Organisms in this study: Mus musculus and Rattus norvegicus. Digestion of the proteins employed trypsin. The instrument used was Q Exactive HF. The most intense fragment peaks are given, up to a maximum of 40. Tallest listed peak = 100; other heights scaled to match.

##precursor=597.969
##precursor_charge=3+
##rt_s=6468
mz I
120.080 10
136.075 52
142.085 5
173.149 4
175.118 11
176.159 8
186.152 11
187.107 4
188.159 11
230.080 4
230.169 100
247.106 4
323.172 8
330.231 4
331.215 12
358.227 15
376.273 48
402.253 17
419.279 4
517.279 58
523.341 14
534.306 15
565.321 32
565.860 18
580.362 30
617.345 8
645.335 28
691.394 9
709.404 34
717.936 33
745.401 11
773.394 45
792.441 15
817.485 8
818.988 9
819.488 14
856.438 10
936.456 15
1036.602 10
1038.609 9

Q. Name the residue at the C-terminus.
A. Lysine, i.e. K.

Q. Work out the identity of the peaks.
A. imm(F) at 120.080, imm(Y) at 136.075, cleaved tag at 230.169, b1 at 331.215, y1 at 376.273, b2 at 402.253, b3 at 517.279, y2 at 523.341, y3 at 580.362, a4 at 617.345, b4 at 645.335, y4-H2O at 691.394, y4 at 709.404, a5 at 745.401, b5 at 773.394, y5-CH4SO at 792.441, y5 at 856.438, b6 at 936.456

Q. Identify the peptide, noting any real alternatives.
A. (+229.16)-TADQQYM(+15.99)EGFK(+229.16) (confident)

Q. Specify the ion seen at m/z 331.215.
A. The ion at m/z 331.215 is b1, corresponding to the first residue (T), charge 1+.

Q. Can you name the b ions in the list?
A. b1, b2, b3, b4, b5 and b6.

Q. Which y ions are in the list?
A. y1, y2, y3, y4 and y5.

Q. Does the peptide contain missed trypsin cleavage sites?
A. It has none.